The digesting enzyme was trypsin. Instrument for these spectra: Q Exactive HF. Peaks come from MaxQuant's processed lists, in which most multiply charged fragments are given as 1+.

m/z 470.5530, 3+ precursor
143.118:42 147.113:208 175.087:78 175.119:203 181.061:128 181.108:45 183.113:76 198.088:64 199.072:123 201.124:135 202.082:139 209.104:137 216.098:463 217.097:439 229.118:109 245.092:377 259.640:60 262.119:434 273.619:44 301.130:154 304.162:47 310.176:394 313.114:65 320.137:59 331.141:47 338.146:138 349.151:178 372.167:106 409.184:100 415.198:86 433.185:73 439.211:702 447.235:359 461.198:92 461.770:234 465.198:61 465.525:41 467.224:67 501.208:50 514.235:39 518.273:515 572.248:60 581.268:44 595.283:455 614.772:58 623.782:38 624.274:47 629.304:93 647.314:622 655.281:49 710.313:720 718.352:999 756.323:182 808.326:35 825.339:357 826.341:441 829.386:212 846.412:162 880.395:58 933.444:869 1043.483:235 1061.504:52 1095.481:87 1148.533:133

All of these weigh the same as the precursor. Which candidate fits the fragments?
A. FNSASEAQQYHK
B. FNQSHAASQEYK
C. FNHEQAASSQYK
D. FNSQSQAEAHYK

Option D. Matched b and y fragment ions: 6 for A, 7 for B, 4 for C and 14 for D.

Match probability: 0.99
Fragment assignments: y6+ at 718.352, y8+ at 933.444, y5+ at 647.314, y4+ at 518.273, SQ internal at 216.098, b2+ at 262.119, y2+ at 310.176, b2-NH3+ at 245.092, y3+ at 447.235, y9-H2O+ at 1043.483, y7-NH3+ at 829.386, y1+ at 147.113, b3+ at 349.151, y7+ at 846.412, HY internal at 301.130, NS internal at 202.082, EAH internal at 338.146, AH internal at 209.104, y10+ at 1148.533, AHY internal at 372.167, AEAH internal at 409.184, y5-H2O+ at 629.304, y7-NH3++ at 415.198, y8++ at 467.224, SQ-H2O internal at 198.088, y4++ at 259.640, EAH-H2O internal at 320.137, y9+ at 1061.504, EAHY internal at 501.208, b3-H2O+ at 331.141, AH-CO internal at 181.108